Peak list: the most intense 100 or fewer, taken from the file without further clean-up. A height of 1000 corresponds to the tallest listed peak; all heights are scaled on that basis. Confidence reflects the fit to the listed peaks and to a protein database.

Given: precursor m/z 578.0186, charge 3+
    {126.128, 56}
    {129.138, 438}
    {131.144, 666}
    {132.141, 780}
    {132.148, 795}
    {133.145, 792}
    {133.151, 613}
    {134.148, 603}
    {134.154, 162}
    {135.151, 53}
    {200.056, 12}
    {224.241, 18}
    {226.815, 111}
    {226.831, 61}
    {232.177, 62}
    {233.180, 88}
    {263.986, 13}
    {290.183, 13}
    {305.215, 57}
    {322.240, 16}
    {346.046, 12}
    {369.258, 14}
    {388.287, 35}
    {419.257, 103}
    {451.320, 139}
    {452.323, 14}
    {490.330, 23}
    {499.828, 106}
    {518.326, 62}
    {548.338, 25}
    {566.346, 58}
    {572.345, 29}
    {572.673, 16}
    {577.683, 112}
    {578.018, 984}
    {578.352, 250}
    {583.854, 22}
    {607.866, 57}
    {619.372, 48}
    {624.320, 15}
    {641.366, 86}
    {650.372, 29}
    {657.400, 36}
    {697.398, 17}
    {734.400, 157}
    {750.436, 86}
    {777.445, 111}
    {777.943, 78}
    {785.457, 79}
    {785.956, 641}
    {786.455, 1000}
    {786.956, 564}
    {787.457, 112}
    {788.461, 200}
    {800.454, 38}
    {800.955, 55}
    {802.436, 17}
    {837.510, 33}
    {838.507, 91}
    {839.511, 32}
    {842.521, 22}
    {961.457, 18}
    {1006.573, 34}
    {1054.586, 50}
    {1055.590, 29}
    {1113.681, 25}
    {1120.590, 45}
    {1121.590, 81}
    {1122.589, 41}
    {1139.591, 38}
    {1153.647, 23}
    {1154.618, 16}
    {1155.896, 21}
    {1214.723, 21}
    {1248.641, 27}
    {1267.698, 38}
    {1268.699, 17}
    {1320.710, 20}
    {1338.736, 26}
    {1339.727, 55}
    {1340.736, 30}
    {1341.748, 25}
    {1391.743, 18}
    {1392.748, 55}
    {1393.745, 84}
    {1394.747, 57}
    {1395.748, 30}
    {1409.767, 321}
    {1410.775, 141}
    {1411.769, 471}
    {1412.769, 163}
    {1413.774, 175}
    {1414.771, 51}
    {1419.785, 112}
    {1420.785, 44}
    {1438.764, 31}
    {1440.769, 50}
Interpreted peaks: 126.128 reporter, 129.138 reporter, 131.144 reporter, 132.141 reporter, 132.148 reporter, 133.145 reporter, 133.151 reporter, 134.148 reporter, 134.154 reporter, 135.151 reporter, 305.215 cleaved tag, 419.257 b1, 451.320 y1, 452.323 y1 iso1, 490.330 a2, 499.828 y3²⁺, 518.326 b2, 548.338 y2-H2O, 566.346 y2, 572.345 p-NH3³⁺, 578.018 p³⁺, 578.352 p³⁺ iso1, 583.854 b5²⁺, 607.866 y5²⁺, 619.372 b3, 641.366 b6²⁺, 657.400 y6²⁺, 734.400 b4, 1113.681 y4, 1214.723 y5
Proposed peptides:
1. (+304.21)-NVTDK(+304.21)DK(+304.21): 0.99
Mods: a TMTpro tag on the N-terminus, a TMTpro tag on K5 and a TMTpro tag on K7; Precursor error: -0.5 ppm; Bond coverage: 6 of 6; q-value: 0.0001

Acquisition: The proteins underwent trypsin digestion. MS/MS acquired on Orbitrap Fusion Lumos.